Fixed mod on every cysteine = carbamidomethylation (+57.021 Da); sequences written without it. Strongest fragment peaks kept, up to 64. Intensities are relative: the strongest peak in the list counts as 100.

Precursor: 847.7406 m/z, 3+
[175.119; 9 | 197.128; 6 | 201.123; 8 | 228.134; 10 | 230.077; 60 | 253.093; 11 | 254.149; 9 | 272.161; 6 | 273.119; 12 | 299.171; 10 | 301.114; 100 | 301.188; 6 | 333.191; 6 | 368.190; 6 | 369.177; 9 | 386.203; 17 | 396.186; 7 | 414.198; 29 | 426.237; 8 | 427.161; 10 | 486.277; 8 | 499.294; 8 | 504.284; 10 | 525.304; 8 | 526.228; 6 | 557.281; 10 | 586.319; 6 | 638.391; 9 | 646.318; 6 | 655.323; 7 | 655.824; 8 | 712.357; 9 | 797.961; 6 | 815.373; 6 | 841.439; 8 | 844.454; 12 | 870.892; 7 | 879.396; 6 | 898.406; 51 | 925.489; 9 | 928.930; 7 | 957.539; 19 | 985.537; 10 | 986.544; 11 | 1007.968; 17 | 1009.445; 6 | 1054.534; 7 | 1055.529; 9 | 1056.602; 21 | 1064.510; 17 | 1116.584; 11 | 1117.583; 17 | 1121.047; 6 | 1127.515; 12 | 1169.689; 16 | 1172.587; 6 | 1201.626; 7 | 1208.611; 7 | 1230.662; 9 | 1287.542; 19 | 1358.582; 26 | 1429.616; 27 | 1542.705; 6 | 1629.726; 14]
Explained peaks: y(2) +WK 333.191; y(4) +SH 557.281; y(7) +PED 898.406; y(9) +TQ 1127.515; y(10) +C 1287.542; y(11) +A 1358.582; y(12) +A 1429.616; y(13) +L 1542.705; y(14) +S 1629.726; y(14)^2+ 815.373; y(15)^2+ +Q 879.396; y(16)^2+ +V 928.930; y(18)^2+ +SA 1007.968; y(19)^2+ +L 1064.510; y(20)^2+ +I 1121.047; b(3) +DGG 230.077; b(4) +A 301.114; b(5) +I 414.198; y(8)-NH3 1009.445; y(15)-NH3^2+ 870.892; b(5)-H2O 396.186; a(4) 273.119; a(5) 386.203; int LS 201.123; int VQ 228.134; int LSA-H2O 254.149; int LSA 272.161; int AVQ 299.171
Proposed sequence: DGGAILSAVQSLAACTQPEDSHWK
Confidence: 99%
Elemental formula: C108H169N31O38S; Monoisotopic mass: 2540.1966 Da; Precursor mass error: +1.3 ppm; Bond coverage: 15 of 23; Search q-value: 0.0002; Organism: Psylliodes chrysocephalus; Neutral mass: 2540.200 Da; Order taken from the database: D1-G3, S7-A8, T16-Q17, P18-D20, S21-H22, W23-K24

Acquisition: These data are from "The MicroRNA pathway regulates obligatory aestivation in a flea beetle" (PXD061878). Species of origin: Psylliodes chrysocephalus. Recorded for this sample: material: whole body, adult females (pool of 4). The proteins were cleaved with trypsin. The instrument was Q Exactive, and the fragmentation method was HCD.